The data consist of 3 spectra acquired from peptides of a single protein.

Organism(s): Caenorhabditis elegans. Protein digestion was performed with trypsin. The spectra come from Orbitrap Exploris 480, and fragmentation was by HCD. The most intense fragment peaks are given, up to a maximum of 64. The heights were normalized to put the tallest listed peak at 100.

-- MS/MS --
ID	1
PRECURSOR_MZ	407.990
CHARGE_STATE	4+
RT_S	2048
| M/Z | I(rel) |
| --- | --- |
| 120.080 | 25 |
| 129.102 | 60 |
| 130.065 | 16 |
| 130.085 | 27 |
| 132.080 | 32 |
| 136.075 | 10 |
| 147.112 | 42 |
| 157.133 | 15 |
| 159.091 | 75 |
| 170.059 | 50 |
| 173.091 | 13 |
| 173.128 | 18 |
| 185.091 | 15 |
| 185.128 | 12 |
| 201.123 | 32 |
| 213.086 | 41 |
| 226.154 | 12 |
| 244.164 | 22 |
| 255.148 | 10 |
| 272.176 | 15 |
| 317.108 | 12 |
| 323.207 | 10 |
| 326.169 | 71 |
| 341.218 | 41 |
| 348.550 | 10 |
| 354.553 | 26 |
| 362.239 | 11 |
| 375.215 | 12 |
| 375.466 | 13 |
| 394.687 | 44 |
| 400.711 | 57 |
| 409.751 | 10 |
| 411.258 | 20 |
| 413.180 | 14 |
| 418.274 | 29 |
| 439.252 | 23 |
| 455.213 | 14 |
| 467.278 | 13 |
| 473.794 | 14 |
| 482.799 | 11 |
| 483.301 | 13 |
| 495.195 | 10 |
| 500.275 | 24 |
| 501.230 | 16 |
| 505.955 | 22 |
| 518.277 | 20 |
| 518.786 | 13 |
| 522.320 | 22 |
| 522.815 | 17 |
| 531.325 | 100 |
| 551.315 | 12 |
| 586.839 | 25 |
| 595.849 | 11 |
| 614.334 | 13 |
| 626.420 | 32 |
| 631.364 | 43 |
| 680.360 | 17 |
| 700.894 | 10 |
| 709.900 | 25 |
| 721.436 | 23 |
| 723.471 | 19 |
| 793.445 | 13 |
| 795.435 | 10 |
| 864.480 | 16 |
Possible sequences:
- LPDLEPELRPKPPK	99%
Marked peaks: 129.10 (y1-18); 130.09 (y1-17); 147.11 (y1); 226.15 (y2-18); 244.16 (y2); 323.21 (y3-18); 326.17 (b3); 341.22 (y3); 354.55 (y9^3); 411.26 (a4); 418.27 (y7^2); 439.25 (b4); 455.21 (int PDLE); 473.79 (y8-18^2); 482.80 (y8^2); 483.30 (y8^2+i); 505.96 (y13^3); 522.32 (y9-18^2); 522.82 (y9-17^2); 531.33 (y9^2); 586.84 (y10-18^2); 595.85 (y10^2); 700.89 (y12-18^2); 709.90 (y12^2); 721.44 (int PELRPK)

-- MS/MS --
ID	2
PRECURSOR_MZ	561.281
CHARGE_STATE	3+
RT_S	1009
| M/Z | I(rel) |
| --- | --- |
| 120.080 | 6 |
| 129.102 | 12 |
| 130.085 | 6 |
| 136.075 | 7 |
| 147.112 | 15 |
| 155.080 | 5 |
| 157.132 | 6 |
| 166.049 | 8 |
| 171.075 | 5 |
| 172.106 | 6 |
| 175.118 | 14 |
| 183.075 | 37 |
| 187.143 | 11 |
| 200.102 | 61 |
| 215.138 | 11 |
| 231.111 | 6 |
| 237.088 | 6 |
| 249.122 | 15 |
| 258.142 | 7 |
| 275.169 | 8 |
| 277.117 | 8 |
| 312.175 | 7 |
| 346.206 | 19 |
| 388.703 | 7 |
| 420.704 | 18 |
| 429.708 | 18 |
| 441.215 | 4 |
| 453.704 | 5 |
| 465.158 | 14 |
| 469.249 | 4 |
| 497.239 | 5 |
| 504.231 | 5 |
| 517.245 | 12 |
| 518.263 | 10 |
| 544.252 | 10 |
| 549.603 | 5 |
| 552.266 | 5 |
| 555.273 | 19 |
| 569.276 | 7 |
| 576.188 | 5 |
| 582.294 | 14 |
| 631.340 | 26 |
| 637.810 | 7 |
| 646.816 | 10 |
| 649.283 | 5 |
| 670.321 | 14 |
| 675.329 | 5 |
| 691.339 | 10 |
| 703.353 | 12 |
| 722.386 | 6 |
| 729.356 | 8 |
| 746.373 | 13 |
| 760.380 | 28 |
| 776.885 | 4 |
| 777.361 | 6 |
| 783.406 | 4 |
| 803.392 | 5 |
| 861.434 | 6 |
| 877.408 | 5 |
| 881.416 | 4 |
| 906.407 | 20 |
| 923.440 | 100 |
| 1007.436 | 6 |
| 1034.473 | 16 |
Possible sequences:
- EFIEHDKLTQEHR	99%
Marked peaks: 120.08 (immonium F); 175.12 (y1); 249.12 (a2); 277.12 (b2); 312.18 (y2); 441.22 (y3); 518.26 (y12^3); 555.27 (p-18^3); 569.28 (y4); 582.29 (y9^2); 637.81 (y10-18^2); 646.82 (y10^2); 670.32 (y5); 703.35 (y11^2); 776.89 (y12^2); 783.41 (y6); 881.42 (b7-18)

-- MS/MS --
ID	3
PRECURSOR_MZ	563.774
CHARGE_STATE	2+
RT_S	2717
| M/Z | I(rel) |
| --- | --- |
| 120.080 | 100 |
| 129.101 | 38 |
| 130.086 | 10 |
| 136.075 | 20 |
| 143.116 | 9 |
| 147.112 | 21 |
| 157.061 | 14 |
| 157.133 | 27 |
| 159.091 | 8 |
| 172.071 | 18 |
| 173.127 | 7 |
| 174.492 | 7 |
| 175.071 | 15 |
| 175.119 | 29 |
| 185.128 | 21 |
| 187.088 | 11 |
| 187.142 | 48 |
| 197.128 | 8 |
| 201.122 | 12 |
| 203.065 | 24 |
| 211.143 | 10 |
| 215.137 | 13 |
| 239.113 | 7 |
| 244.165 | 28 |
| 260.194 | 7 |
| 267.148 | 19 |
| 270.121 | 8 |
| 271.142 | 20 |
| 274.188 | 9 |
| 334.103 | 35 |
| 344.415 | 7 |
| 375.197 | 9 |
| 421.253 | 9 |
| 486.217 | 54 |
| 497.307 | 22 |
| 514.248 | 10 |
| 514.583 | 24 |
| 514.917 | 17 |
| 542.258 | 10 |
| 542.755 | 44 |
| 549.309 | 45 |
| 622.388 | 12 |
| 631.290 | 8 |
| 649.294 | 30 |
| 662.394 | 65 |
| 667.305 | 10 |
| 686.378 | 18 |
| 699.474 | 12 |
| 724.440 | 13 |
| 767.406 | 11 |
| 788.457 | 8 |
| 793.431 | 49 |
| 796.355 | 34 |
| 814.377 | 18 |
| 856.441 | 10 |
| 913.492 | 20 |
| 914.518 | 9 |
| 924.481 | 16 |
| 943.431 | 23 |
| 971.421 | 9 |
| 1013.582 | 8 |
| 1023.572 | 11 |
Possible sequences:
- SDMMIQFVR	99%
Marked peaks: 120.08 (immonium F); 175.07 (a2); 175.12 (y1); 203.07 (b2); 274.19 (y2); 334.10 (b3); 375.20 (int QFV); 421.25 (y3); 549.31 (y4); 662.39 (y5); 793.43 (y6); 924.48 (y7)

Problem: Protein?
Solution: CCR4-NOT transcription complex subunit 11 (ntl-11, Q9NA34).

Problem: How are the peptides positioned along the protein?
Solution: LPDLEPELRPKPPK (114-127), SDMMIQFVR (393-401), EFIEHDKLTQEHR (478-490).

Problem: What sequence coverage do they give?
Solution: Residues covered: 36; residues in the protein: 640; coverage: 6%.